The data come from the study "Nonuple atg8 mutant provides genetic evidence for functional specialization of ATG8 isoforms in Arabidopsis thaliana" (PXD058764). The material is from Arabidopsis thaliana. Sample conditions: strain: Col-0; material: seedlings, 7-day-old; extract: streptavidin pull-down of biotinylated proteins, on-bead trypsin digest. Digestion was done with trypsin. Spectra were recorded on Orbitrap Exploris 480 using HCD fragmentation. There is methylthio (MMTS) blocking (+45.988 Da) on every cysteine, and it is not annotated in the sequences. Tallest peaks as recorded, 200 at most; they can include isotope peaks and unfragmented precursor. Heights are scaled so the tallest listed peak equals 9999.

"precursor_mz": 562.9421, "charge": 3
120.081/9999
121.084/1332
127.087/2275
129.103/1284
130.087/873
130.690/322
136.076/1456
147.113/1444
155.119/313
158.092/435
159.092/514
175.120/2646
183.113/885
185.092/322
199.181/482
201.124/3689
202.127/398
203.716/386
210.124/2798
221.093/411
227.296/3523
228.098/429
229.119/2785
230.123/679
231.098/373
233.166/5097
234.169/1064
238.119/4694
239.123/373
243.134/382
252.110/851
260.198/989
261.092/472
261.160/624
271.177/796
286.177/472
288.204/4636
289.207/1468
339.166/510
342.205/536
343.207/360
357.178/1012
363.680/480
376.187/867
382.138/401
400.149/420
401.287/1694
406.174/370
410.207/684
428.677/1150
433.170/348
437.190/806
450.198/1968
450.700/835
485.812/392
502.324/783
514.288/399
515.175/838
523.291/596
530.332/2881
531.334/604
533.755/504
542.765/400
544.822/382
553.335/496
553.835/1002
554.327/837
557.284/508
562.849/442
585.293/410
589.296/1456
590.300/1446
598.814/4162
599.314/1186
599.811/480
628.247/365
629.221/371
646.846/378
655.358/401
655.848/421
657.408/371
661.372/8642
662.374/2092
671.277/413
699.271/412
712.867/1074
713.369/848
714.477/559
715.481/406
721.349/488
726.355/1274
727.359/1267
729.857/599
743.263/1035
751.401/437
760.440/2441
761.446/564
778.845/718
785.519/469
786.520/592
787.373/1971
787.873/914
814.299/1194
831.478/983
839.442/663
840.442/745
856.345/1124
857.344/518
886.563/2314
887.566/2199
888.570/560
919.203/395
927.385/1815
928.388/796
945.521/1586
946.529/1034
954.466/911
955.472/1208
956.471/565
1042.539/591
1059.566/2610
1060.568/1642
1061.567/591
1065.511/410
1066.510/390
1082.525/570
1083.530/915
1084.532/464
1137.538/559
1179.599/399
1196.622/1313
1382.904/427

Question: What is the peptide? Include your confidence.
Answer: IDCIHNNAVMELLR
Chance of being right: 99%

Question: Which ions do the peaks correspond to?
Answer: {"661.372": "y5", "288.204": "y2", "598.814": "y10 2+", "201.124": "a2", "530.332": "y4", "229.119": "b2", "175.120": "y1", "1059.566": "y9", "760.440": "y6", "662.374": "y5 iso1", "787.373": "y13 2+", "927.385": "b8", "401.287": "y3", "1060.568": "y9 iso1", "945.521": "y8", "289.207": "y2 iso1", "1196.622": "y10", "599.314": "y10 2+ iso1", "428.677": "b7 2+", "856.345": "b7", "946.529": "y8 iso1", "831.478": "y7", "787.873": "y13 2+ iso1", "252.110": "int. HN", "515.175": "int. DCIH", "437.190": "int. HNNA", "271.177": "y2-NH3", "928.388": "b8 iso1", "230.123": "b2 iso1", "531.334": "y4 iso1", "729.857": "y12 2+", "1042.539": "y9-NH3", "1061.567": "y9 iso2", "761.446": "y6 iso1", "857.344": "b7 iso1", "721.349": "y12-NH3 2+", "599.811": "y10 2+ iso2", "261.092": "int. ME", "158.092": "y1-NH3", "400.149": "int. CIH", "655.358": "y11 2+", "1179.599": "y10-NH3", "202.127": "a2 iso1", "243.134": "int. EL", "646.846": "y11-NH3 2+"}

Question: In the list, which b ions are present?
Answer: b2, b7 and b8.

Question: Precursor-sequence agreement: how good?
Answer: We calculate m/z 562.9423, so the error is -0.4 ppm.